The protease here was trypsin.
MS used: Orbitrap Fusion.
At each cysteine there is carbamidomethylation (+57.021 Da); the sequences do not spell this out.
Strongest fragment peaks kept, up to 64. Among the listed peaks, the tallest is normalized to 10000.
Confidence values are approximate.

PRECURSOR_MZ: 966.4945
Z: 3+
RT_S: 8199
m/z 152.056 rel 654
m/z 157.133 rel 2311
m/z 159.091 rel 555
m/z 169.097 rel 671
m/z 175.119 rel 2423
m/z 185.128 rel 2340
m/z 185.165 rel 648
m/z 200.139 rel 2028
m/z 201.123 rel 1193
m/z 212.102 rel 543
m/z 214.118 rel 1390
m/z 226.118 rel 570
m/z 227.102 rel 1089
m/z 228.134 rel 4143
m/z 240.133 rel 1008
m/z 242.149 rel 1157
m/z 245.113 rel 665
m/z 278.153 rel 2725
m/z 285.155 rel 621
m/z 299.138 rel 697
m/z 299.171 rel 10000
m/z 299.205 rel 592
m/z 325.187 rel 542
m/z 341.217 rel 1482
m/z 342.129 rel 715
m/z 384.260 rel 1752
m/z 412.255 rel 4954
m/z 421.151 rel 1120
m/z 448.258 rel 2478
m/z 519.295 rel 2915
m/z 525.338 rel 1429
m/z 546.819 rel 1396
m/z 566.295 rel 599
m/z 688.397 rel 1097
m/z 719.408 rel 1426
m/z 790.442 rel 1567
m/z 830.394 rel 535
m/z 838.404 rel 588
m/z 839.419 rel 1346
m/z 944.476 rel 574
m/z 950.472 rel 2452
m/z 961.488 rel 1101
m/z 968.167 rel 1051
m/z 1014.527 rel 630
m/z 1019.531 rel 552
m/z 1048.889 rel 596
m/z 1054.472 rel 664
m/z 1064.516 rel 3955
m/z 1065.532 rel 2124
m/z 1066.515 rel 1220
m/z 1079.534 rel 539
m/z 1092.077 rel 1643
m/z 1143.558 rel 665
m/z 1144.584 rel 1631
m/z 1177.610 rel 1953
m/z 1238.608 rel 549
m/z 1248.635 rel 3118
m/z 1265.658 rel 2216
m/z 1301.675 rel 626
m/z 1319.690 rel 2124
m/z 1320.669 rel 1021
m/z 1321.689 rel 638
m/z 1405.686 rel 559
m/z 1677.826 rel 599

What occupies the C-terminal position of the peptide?
K, lysine.

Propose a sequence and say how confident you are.
1) AINILYDGTASTMNLAALNCATVAGIMK [99%]

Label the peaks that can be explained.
{"157.13": "a(2)+", "185.13": "b(2)+", "200.14": "IN-CO internal", "201.12": "TV internal", "228.13": "IN internal", "242.15": "AGI internal", "278.15": "y(2)+", "299.17": "b(3)+", "341.22": "INI internal", "384.26": "a(4)+", "412.26": "b(4)+", "448.26": "y(4)+", "519.30": "y(5)+", "525.34": "b(5)+", "688.40": "b(6)+", "719.41": "y(7)+", "790.44": "y(8)+", "839.42": "y(16)++", "944.48": "b(9)-NH3+", "950.47": "y(9)+", "961.49": "b(9)+", "1014.53": "b(10)-H2O+", "1064.52": "y(10)+", "1177.61": "y(11)+", "1248.64": "y(12)+", "1301.68": "y(13)-H2O+", "1319.69": "y(13)+", "1677.83": "y(16)+"}